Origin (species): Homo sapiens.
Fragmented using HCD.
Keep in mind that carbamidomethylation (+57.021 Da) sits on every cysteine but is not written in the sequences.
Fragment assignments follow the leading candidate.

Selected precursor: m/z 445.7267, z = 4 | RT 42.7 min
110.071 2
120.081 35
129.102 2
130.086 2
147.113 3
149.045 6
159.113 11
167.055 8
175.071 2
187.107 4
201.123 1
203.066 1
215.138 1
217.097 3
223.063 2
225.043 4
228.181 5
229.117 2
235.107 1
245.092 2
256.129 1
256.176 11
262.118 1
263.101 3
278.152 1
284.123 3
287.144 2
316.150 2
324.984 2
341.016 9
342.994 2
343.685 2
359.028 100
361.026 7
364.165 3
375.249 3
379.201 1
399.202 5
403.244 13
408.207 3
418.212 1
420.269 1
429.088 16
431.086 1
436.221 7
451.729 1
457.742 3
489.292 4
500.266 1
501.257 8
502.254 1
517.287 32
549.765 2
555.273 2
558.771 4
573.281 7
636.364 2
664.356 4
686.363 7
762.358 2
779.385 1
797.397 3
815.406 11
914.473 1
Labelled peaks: 147.113 [y(1)], 278.152 [y(2)], 379.201 [y(3)], 436.221 [y(4)], 573.281 [y(5)], 287.144 [y(5)(2+)], 686.363 [y(6)], 343.685 [y(6)(2+)], 815.406 [y(7)], 408.207 [y(7)(2+)], 914.473 [y(8)], 457.742 [y(8)(2+)], 501.257 [y(9)(2+)], 558.771 [y(10)(2+)], 256.176 [b(2)], 403.244 [b(3)], 517.287 [b(4)], 664.356 [b(5)], 779.385 [b(6)], 129.102 [y(1)-H2O], 130.086 [y(1)-NH3], 418.212 [y(4)-H2O], 555.273 [y(5)-H2O], 797.397 [y(7)-H2O], 399.202 [y(7)-H2O(2+)], 549.765 [y(10)-H2O(2+)], 120.081 [b(2)-NH3(2+)], 500.266 [b(4)-NH3], 762.358 [b(6)-NH3], 228.181 [a(2)], 375.249 [a(3)], 489.292 [a(4)], 636.364 [a(5)], 159.113 [int. SV-CO], 175.071 [int. DS-CO], 187.107 [int. SV], 201.123 [int. VE-CO], 203.066 [int. DS], 229.117 [int. VE], 235.107 [int. FD-CO], 262.118 [int. FN], 263.101 [int. FD], 316.150 [int. SVE], 110.071 [Imm-H]
Suggested sequence: RVFNFDSVELHGTMK, probability 99%
Chemical formula: C79H122N22O23S; Share of listed intensity explained: 56%; Protein match: WD repeat-containing protein 20 (WDR20, Q8TBZ3); Position in protein: 245-259; Organism: Homo sapiens; Precursor neutral mass: 1778.878 Da